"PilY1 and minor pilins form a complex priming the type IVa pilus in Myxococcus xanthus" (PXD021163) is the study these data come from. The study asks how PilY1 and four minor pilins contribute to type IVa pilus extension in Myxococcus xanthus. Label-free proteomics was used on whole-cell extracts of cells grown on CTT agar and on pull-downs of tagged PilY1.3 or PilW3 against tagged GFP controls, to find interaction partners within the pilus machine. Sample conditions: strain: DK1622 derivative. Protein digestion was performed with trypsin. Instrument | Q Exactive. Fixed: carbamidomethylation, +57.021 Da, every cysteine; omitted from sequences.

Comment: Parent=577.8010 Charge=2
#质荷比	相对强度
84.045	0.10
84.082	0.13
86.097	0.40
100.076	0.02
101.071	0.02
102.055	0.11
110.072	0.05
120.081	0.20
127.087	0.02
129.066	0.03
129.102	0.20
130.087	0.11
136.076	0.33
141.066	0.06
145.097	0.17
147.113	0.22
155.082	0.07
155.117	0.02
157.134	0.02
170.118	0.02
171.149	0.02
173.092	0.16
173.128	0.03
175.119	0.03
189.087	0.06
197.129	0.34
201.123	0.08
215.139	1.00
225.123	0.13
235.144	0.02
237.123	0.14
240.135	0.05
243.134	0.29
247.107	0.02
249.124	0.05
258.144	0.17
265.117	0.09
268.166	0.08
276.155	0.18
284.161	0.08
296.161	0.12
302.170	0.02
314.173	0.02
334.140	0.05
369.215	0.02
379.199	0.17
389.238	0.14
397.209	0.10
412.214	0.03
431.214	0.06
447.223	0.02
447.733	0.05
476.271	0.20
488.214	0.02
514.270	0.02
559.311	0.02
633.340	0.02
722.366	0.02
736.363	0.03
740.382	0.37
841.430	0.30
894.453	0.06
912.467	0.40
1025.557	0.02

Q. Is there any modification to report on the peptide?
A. Modifications to report: none.

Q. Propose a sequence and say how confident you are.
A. ELATYTSLEK - 0.99

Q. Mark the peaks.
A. 84.045 (Imm-E-18), 84.082 (Imm-K-17), 86.097 (Imm-L/I), 102.055 (a1), 129.102 (y1-18), 130.087 (y1-17), 136.076 (Imm-Y), 145.097 (int(AT-28)), 147.113 (y1), 155.082 (int(AT-18)), 173.092 (int(AT)), 173.128 (int(SL-28)), 189.087 (int(TS)), 201.123 (int(SL)), 215.139 (a2), 225.123 (b2-18), 237.123 (int(TY-28)), 243.134 (b2), 247.107 (int(TY-18)), 258.144 (y2-18), 265.117 (int(TY)), 276.155 (y2), 284.161 (int(TSL-18)), 296.161 (b3-18), 302.170 (int(TSL)), 314.173 (b3), 389.238 (y3), 397.209 (b4-18), 412.214 (y7-18^2), 431.214 (int(TSLE)), 447.733 (y8-18^2), 476.271 (y4), 559.311 (y5-18), 722.366 (y6-18), 740.382 (y6), 841.430 (y7), 894.453 (y8-18), 912.467 (y8), 1025.557 (y9)

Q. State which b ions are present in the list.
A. b2 and b3.